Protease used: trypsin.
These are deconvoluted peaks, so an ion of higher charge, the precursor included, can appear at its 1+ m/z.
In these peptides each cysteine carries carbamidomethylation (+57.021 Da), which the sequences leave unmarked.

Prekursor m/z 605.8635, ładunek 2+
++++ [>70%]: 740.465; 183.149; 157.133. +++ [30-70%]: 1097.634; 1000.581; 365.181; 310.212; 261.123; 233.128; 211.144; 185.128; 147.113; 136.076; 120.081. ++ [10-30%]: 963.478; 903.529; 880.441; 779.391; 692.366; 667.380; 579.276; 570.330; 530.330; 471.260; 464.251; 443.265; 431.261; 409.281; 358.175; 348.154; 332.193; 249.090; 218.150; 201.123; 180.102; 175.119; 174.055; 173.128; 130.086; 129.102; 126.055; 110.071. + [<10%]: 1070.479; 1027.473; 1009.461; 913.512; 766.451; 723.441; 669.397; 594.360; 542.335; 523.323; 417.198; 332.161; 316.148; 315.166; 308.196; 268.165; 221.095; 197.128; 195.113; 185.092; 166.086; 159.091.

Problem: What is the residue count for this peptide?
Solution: It contains 11 residues.

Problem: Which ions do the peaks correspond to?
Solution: 147.113 is y1, 218.150 is y2, 332.193 is y3, 431.261 is y4, 530.330 is y5, 740.465 is y7, 903.529 is y8, 1000.581 is y9, 1097.634 is y10, 211.144 is b2, 308.196 is b3, 471.260 is b4, 129.102 is y1-18, 130.086 is y1-17, 201.123 is y2-17, 315.166 is y3-17, 723.441 is y7-17, 183.149 is a2, 443.265 is a4, 195.113 is int PP, 233.128 is int PY-28, 261.123 is int PY, 310.212 is int PIV, 358.175 is int PPY, 409.281 is int PIVV, 523.323 is int PIVVN, 570.330 is int PYPIV, 594.360 is int PIVVNA, 667.380 is int PPYPIV, 669.397 is int PYPIVV, 136.076 is immonium Y

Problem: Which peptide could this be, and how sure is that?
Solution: LPPYPIVVNAK
How sure: 99%
Also possible: none

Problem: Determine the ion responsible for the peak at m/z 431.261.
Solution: m/z 431.261 = y4; the last 4 residues (VNAK), charge 1+.

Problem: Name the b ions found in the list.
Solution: b2, b3 and b4.

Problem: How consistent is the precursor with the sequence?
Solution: Computed m/z 605.8633, giving +0.2 ppm error.